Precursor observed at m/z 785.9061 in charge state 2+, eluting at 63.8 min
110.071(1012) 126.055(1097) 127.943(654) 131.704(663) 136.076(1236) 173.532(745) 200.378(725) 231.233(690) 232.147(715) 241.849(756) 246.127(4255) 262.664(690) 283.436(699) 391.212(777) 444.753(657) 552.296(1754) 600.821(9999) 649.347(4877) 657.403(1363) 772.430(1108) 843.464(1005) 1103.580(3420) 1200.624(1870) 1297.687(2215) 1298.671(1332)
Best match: C(+57.02)IPPPYADLGK(+42.01)AAR
Conf.: fairly high
Other possibilities: none close
Share of listed intensity explained: 75% | Bond coverage: 6 of 13 | From protein: Non-selective voltage-gated ion channel VDAC2 (Vdac2, Q60930) | Stretches of unproven order: C1-I2, P5-Y6, L9-R14
Annotation:
y6: 657.403
y7: 772.430
y8: 843.464
y10: 1103.580
y10²⁺: 552.296
y11: 1200.624
y11²⁺: 600.821
y12: 1297.687
y12²⁺: 649.347
a2: 246.127
imm Y: 136.076

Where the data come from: Material from Mus musculus was analysed. The sample: strain: 3T3-L1; material: differentiating adipocyte cells; extract: acetyl-lysine peptide immunoaffinity enrichment. The protease here was trypsin. Acquisition was done on Q Exactive HF.